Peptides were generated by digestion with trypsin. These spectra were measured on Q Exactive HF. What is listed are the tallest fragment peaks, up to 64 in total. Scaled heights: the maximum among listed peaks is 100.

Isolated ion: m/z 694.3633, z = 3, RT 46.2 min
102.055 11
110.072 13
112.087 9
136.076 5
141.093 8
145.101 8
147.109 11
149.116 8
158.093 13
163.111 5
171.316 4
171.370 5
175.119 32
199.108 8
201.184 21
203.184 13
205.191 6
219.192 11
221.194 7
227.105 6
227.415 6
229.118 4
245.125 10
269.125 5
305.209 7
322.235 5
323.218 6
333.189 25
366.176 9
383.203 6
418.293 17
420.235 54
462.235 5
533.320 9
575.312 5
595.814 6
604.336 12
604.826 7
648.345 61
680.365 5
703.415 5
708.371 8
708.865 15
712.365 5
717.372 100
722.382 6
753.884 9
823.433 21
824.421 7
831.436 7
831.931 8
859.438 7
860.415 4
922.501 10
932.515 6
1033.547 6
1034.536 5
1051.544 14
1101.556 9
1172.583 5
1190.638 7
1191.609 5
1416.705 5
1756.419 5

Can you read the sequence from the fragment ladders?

The neutral mass of the precursor (m/z 694.3633, 3+) is 2080.068 Da.

y ions: C-terminus first, starting mass water plus a proton (19.018):
y1 175.119: +156.101 = R
y3 333.189: +158.070 = a gap that could be A + S, or G + T
y4 462.235: +129.046 = E
y5 575.312: +113.077 = L/I
y6 722.382: +147.070 = F
y7 823.433: +101.051 = T
y8 922.501: +99.068 = V
y9 1051.544: +129.043 = E
How far from the last y ion to MH+? 1029.53 = an unresolved gap

Here is the b series, read from the N-terminus and starting from a proton (1.007):
b1 420.235: +419.228 = D with the terminal +304.21
b2 533.320: +113.085 = L/I
b3 648.345: +115.025 = D

Joining the ladders at b 648.345 and y 1051.544: 382.19 = an unresolved gap

These steps get as far as [+304.2054]-DLD<382.19>EVTFLE<158.070>R, leaving the gaps open. L = Leu or Ile.

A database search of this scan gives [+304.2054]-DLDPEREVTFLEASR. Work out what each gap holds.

382.19 Da is PER, whose residues add up to 382.196.
158.070 Da is AS, whose residues add up to 158.069.
Total: 2080.074 Da calculated, 2080.068 Da from the precursor.

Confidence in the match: 99%
Ions assigned:
175.119  y1 +R
333.189  y3 +AS
462.235  y4 +E
575.312  y5 +L
722.382  y6 +F
823.433  y7 +T
922.501  y8 +V
1051.544  y9 +E
604.336  y10++ +R
717.372  y12++ +PE
831.436  y14++ +LD
420.235  b1 +[+304.2054]-D
533.320  b2 +L
648.345  b3 +D
680.365  b9++
753.884  b10++ +F
158.093  y1-NH3
245.125  y2-NH3
1033.547  y9-H2O
1034.536  y9-NH3
1190.638  y10-NH3
595.814  y10-NH3++
1416.705  y12-NH3
708.371  y12-H2O++
708.865  y12-NH3++
199.108  int PE-CO
227.105  int PE
229.118  int LD
383.203  int PER
712.365  int PEREVT
102.055  Imm-E
112.087  Imm-R-NH3
831.931  y14++ M+1